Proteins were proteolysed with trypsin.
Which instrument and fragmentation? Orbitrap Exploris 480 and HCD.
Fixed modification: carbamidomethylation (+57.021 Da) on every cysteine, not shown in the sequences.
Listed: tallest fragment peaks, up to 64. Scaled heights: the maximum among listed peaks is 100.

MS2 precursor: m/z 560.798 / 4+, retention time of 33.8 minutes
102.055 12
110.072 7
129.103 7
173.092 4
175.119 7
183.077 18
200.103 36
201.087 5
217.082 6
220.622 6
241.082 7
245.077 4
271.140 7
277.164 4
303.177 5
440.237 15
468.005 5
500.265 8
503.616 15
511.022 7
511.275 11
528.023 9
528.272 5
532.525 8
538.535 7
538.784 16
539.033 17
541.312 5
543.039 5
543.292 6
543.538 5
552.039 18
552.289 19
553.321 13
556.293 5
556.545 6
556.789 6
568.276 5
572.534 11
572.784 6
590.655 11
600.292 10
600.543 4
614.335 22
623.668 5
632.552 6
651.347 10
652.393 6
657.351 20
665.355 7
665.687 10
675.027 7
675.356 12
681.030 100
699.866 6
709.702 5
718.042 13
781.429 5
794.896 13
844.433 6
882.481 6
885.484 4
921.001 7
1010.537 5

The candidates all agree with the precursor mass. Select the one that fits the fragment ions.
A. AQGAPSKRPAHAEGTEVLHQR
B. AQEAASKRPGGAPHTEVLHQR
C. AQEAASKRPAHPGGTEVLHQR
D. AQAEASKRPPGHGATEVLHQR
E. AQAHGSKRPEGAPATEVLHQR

Option D.

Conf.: 99%
Fragment annotation: 102.06 = immonium E, 110.07 = immonium H, 173.09 = internal-AT, 175.12 = y1+, 183.08 = b2-NH3+, 200.10 = b2+, 201.09 = internal-AE, 220.62 = y3++, 271.14 = b3+, 277.16 = y4++, 303.18 = y2+, 440.24 = y3+, 511.02 = y19++++, 511.28 = y19++++ iso1, 538.78 = b11-NH3++, 543.04 = y20++++, 543.29 = y20++++ iso1, 543.54 = y20++++ iso2, 553.32 = y4+, 556.29 = parent-H2O++++, 556.55 = parent-NH3++++, 590.66 = y16+++, 614.34 = y17+++, 651.35 = y12++, 652.39 = y5+, 657.35 = y18+++, 681.03 = y19+++, 699.87 = y13++, 781.43 = y6+, 794.90 = b16++, 844.43 = b17++, 882.48 = y7+, 885.48 = y16++, 921.00 = y17++, 1010.54 = y9+